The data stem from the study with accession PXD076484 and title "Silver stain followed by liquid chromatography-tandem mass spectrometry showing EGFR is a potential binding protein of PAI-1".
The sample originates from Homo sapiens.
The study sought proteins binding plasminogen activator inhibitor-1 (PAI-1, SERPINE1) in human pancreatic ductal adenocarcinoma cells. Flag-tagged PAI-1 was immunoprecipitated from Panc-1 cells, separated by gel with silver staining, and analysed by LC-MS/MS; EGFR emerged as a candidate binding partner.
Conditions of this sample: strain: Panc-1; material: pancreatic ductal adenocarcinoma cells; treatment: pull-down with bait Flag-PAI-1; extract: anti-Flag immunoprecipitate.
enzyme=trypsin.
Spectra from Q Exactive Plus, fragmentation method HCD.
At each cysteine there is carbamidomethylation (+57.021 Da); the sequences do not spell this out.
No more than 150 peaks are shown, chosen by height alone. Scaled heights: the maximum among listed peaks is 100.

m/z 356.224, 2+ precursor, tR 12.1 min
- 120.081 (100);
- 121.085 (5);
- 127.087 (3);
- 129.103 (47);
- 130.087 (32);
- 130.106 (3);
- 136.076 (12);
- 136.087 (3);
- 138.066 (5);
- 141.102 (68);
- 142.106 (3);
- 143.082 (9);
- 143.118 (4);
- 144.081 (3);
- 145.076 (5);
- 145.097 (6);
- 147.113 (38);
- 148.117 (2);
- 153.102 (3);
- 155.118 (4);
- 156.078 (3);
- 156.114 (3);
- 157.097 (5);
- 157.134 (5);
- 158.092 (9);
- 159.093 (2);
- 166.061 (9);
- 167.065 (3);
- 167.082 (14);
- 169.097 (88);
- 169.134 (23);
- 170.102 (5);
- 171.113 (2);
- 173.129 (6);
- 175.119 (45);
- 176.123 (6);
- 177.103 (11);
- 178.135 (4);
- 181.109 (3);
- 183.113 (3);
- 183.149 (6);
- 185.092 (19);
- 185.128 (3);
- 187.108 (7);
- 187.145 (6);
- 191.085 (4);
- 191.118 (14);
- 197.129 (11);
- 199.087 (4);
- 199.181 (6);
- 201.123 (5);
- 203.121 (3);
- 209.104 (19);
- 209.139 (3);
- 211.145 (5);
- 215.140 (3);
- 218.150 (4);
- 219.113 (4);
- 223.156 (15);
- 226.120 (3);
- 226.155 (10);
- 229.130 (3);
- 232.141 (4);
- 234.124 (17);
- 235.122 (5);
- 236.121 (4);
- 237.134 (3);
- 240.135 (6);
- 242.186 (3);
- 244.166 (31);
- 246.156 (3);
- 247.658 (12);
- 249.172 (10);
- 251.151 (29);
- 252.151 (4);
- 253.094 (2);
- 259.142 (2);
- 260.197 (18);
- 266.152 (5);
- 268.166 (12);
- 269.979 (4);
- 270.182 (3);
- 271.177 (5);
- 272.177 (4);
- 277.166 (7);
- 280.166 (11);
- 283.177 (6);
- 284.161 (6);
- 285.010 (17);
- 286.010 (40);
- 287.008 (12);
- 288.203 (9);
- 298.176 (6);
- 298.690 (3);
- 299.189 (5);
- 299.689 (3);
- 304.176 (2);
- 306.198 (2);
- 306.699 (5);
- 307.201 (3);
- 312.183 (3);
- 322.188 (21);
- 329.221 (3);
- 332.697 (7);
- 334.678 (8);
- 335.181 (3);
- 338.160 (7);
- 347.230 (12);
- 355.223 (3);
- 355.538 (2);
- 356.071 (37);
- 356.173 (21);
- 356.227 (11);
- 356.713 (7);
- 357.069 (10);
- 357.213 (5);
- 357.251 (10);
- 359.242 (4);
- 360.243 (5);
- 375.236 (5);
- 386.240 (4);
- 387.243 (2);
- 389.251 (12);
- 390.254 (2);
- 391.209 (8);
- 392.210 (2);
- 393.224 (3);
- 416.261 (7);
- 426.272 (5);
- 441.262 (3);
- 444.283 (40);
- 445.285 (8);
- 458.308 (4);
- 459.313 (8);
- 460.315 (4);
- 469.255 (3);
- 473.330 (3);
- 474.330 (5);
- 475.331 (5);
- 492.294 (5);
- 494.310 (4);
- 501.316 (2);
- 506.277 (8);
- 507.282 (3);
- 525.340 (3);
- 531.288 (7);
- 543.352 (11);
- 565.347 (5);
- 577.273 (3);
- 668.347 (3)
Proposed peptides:
#1 APVSPLK	75%
#2 something else	25%
Annotated peaks:
y1 147.113
y2 260.197
y4 444.283
y5 543.352
y5(2+) 272.177
b2 169.097
b3 268.166
y1-H2O 129.103
y1-NH3 130.087
y2-H2O 242.186
y4-H2O 426.272
y5-H2O 525.340
a2 141.102
parent(2+) 356.227
internal-PVS-H2O 266.152
internal-SPL-H2O 280.166
internal-PVS 284.161
internal-SPL 298.176
y1-H2O+i 130.106
a2+i 142.106
y1+i 148.117
b2+i 170.102
y4+i 445.285